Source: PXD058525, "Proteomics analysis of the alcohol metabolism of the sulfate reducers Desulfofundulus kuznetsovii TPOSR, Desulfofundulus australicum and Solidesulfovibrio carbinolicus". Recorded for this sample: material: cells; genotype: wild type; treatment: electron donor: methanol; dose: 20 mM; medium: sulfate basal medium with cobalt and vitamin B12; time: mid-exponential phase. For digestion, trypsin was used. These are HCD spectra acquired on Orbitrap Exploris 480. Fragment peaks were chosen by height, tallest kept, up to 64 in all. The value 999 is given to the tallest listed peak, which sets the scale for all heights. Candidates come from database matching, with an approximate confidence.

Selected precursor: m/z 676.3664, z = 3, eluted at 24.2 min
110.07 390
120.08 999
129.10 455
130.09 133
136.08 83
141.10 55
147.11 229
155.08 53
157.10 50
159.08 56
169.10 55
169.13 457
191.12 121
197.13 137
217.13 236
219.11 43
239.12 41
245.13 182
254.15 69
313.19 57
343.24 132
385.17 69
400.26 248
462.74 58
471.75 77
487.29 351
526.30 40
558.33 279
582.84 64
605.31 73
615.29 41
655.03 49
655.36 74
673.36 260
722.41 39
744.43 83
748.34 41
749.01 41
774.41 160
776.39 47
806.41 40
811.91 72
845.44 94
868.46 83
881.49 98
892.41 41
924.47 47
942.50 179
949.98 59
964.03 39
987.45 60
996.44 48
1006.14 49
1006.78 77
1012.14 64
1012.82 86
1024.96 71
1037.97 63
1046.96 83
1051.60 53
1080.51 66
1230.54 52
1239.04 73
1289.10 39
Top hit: KYLAFAAQAEKDGM[Oxidation]IGVAK [strong]
Modifications: oxidation on M14
Theoretical neutral mass: 2026.0557 Da
Precursor mass error: +10.7 ppm
Backbone bonds with an ion: 6 of 18
Observed mass: 2026.077 Da
Assigned peaks: Imm-F = 120.08; y1-H2O = 129.10; y1-NH3 = 130.09; Imm-Y = 136.08; y1 = 147.11; y15++ = 776.39; y8 = 806.41; y16++ = 811.91; y17++ = 868.46; y18++ = 949.98